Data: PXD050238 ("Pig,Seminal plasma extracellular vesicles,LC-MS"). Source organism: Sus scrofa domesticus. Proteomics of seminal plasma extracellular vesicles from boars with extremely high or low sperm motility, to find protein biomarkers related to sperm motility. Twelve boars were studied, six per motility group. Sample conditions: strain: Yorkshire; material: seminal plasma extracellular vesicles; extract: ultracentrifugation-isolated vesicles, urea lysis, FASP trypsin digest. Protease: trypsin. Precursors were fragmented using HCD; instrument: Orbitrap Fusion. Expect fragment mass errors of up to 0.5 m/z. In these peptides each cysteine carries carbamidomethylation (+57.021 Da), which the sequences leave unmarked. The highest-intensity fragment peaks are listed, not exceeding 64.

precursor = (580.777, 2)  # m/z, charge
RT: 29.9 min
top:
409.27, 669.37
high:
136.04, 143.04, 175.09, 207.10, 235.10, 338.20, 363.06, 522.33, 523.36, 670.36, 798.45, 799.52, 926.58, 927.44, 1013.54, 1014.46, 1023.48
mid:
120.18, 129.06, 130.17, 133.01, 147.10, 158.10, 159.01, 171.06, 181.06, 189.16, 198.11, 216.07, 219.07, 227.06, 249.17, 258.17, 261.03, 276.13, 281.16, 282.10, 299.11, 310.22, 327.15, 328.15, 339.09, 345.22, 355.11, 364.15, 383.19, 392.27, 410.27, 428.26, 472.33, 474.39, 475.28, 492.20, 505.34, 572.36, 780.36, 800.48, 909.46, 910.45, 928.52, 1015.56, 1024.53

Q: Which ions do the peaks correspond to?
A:
mz,ion
120.18,Imm-F
136.04,Imm-Y
158.10,y1-NH3
175.09,y1
207.10,a2
235.10,b2
338.20,y2
345.22,b3-H2O
363.06,b3
364.15,b3 iso1
409.27,y3
410.27,y3 iso1
492.20,b4
505.34,y4-NH3
522.33,y4
669.37,y5
798.45,y6
909.46,y7-NH3
926.58,y7
927.44,y7 iso1
1013.54,y8

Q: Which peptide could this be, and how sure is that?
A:
1. M[Oxidation]SQEFLAYR (99%)

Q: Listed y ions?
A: y1, y2, y3, y4, y5, y6, y7 and y8.

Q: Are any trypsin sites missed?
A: No missed cleavages.